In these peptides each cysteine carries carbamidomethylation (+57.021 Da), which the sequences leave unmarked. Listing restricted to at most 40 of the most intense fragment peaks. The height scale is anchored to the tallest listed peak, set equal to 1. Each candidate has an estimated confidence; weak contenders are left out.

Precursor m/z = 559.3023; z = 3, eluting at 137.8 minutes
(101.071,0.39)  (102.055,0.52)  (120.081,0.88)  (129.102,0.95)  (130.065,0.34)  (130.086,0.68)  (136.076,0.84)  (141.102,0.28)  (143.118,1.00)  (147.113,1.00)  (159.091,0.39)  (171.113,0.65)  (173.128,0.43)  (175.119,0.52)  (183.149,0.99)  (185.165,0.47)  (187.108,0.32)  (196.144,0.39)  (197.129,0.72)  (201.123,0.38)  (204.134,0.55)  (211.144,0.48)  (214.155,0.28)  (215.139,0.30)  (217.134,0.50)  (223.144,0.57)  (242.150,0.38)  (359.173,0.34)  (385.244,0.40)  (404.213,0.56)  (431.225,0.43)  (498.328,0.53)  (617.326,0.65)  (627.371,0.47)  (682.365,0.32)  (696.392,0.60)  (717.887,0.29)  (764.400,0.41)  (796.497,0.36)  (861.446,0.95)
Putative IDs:
  (ac)-KLTIESTPFNVAEGK - 99%
Molecular formula: C75H122N18O25
Monoisotopic mass: 1674.8829 Da
Observed mass: 1674.885 Da
Peak annotations:
ion	m/z
y(1)	147.113
y(2)	204.134
y(4)	404.213
y(6)	617.326
y(7)	764.400
y(8)	861.446
y(8)++	431.225
b(1)	171.113
b(3)	385.244
b(4)	498.328
b(5)	627.371
y(1)-H2O	129.102
y(1)-NH3	130.086
y(2)-NH3	187.108
b(6)-H2O	696.392
a(1)	143.118
int(LT-H2O)	197.129
int(LT)	215.139
int(PFN)	359.173
immonium E	102.055
immonium F	120.081

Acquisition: The sample comes from Homo sapiens. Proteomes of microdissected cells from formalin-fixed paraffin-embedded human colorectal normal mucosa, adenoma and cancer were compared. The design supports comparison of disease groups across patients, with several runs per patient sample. The fragmentation method was HCD.